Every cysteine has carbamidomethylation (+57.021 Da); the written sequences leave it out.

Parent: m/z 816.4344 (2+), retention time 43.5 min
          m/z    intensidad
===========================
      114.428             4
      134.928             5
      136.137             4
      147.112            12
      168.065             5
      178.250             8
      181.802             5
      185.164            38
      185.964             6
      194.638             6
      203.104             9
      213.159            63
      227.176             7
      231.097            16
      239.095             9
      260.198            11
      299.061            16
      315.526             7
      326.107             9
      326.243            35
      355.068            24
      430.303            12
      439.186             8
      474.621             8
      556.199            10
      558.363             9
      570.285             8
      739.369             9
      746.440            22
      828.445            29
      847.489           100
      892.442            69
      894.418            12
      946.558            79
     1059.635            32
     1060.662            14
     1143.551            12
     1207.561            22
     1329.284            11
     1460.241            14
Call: TENNNLVTSTQGIIK (very strong)
Mods: none; Error: +1.0 ppm; Bond coverage: 9 of 14; Taxon: Staphylococcus aureus; Observed mass: 1630.854 Da; Order taken from the database: T1-E2, S9-T10, G12-I13
Peak assignments:
- y1, 147.112
- int LV-CO, 185.164
- a2, 203.104
- int LV, 213.159
- int II, 227.176
- b2, 231.097
- y2, 260.198
- y4, 430.303
- b5-NH3, 556.199
- y5, 558.363
- y7, 746.440
- y8, 847.489
- y9, 946.558
- y10, 1059.635

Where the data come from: The sample derives from Staphylococcus aureus. The digesting enzyme was trypsin. Data acquired on Orbitrap Fusion Lumos.